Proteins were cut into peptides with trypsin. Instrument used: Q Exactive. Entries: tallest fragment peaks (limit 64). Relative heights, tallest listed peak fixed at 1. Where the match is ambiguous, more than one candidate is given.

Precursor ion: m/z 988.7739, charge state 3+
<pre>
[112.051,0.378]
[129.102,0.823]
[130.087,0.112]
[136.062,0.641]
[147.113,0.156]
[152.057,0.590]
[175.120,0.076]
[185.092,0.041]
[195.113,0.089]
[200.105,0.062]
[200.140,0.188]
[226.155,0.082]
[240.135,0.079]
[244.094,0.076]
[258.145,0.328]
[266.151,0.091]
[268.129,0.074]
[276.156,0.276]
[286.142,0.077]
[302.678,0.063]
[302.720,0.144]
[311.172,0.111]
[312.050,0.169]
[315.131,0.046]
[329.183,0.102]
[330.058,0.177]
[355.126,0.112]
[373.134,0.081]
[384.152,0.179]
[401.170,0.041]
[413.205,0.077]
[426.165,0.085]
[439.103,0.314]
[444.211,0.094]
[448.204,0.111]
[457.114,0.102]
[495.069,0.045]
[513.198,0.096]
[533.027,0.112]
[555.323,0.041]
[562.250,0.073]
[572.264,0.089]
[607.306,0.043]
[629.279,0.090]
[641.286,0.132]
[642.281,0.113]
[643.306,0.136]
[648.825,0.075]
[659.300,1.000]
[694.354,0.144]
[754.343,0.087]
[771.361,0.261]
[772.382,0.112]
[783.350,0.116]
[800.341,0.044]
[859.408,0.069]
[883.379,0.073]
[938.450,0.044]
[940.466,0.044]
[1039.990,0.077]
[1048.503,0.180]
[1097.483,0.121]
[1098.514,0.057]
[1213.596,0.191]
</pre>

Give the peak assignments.
147.113 (y1), 276.156 (y2), 448.204 (y4), 562.250 (y5), 659.300 (y6), 772.382 (y7), 859.408 (y8), 1213.596 (y11), 607.306 (y11²⁺), 783.350 (y14²⁺), 1097.483 (y20²⁺), 200.140 (b2), 329.183 (b3), 444.211 (b4), 572.264 (b5), 643.306 (b6), 771.361 (b7), 129.102 (y1-H2O), 130.087 (y1-NH3), 258.145 (y2-H2O), 641.286 (y6-H2O), 642.281 (y6-NH3), 648.825 (y12-H3PO4²⁺), 1048.503 (y20-H3PO4²⁺), 311.172 (b3-H2O), 754.343 (b7-NH3), 185.092 (int PS), 200.105 (int QA), 226.155 (int PK), 244.094 (int DQ), 315.131 (int DQA), 355.126 (int EDQ-H2O), 373.134 (int EDQ), 384.152 (int PNGD), 413.205 (int PSVE), 513.198 (int PNGDE), 629.279 (int PSVETD)

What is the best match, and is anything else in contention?
AKEDQAQPSVETDGNT(ph)PKESIPNGDEK, 0.98

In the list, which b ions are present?
b2, b3, b4, b5, b6 and b7.

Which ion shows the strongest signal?
The m/z 659.300 peak is y6, meaning the last 6 residues (PNGDEK), charge 1+.

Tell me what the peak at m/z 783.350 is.
Peak m/z 783.350 -> y14²⁺: the last 14 residues (GNTPKESIPNGDEK), charge 2+.

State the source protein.
mRNA cap guanine-N(7) methyltransferase (NCU03971, Q7RZ98), residues 356 to 382.